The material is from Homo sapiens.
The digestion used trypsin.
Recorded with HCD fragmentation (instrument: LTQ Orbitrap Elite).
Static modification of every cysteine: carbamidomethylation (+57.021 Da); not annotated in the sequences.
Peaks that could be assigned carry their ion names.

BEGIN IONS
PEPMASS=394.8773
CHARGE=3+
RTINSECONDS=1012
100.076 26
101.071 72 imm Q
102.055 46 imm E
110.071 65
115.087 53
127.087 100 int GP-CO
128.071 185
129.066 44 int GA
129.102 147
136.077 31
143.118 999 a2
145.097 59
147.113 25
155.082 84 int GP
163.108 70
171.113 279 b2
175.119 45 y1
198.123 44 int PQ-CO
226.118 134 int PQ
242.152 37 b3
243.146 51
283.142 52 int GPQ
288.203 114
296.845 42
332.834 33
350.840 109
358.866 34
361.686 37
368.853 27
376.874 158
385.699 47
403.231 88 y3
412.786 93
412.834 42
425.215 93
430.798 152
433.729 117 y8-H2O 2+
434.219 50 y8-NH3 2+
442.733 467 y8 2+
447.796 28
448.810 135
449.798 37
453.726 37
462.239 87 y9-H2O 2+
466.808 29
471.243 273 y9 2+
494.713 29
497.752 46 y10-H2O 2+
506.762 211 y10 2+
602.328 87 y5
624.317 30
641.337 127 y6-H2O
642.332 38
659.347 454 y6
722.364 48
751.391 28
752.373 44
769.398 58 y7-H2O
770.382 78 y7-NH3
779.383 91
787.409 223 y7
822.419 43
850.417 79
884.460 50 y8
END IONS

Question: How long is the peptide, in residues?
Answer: It has 12 residues.

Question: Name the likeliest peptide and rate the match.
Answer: LGAGPQGAQEVR
Probability: 99%

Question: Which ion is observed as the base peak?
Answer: The identity of the m/z 143.118 peak is a2: the first 2 residues (LG), charge 1+, minus CO.

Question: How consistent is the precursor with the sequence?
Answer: m/z (calc) = 394.8790; error = -4.4 ppm.

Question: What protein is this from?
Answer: Ribosomal protein S6 kinase alpha-4 (RPS6KA4, O75676), residues 285 to 296.